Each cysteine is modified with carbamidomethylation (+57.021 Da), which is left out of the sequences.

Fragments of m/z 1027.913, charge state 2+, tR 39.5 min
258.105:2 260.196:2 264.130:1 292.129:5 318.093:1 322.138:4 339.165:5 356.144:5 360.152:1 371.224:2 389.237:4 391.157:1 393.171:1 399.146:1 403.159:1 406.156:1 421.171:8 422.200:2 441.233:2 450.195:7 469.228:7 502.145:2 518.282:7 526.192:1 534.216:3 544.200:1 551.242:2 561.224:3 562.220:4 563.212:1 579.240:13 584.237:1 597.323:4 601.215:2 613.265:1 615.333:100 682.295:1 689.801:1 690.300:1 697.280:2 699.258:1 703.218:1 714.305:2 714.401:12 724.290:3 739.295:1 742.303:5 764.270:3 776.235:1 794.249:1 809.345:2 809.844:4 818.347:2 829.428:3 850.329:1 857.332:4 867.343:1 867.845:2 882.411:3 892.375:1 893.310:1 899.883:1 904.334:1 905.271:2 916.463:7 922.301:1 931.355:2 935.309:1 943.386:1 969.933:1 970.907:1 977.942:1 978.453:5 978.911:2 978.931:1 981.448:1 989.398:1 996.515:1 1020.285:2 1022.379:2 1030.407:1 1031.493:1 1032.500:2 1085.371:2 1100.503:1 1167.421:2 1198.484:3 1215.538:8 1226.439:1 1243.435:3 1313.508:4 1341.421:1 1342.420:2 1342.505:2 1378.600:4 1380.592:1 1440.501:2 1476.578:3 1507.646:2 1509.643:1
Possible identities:
#1 SAYQEYDS(ph)DSDVPEELK | 0.99
Modified residues: phosphorylation on S8
Chemical formula: C84H124N19O39P
Calculated monoisotopic mass: 2053.8041 Da
Matched intensity: 75%
Protein match: Syndetin (VPS50, Q96JG6)
Position in protein: 552-568
Residues the ladder does not order: S1-Y3, L16-K17
Peak labels:
ion	m/z
y(2)	260.196
int(YQ)	292.129
int(DSD)	318.093
b(3)	322.138
int(PEE)	356.144
y(3)-H2O	371.224
y(3)	389.237
int(YQE-H2O)	403.159
int(YQE)	421.171
a(4)	422.200
b(4)	450.195
int(PEEL)	469.228
y(4)	518.282
a(5)	551.242
b(5)-H2O	561.224
b(5)-NH3	562.220
b(5)	579.240
int(YQEY)	584.237
y(5)-H2O	597.323
y(5)	615.333
y(12)-H3PO4^2	689.801
y(12)-H3PO4^2 M+1	690.300
a(6)	714.305
y(6)	714.401
b(6)-H2O	724.290
b(6)	742.303
y(14)-H3PO4^2	818.347
y(7)	829.428
b(7)	857.332
y(14)^2	867.343
y(14)^2 M+1	867.845
y(15)-H3PO4^2	899.883
y(8)	916.463
precursor-H3PO4^2	978.911
y(9)	1031.493
y(10)-H3PO4	1100.503
y(10)	1198.484
y(11)-H3PO4	1215.538
b(11)-H3PO4	1243.435
y(11)	1313.508
b(11)	1341.421
b(11) M+1	1342.420
b(12)-H3PO4	1342.505
y(12)-H3PO4	1378.600
b(12)	1440.501
y(12)	1476.578
y(13)-H3PO4	1507.646

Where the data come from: Origin (species): Homo sapiens. Proteolysis: trypsin. The instrument in this experiment was autoflex.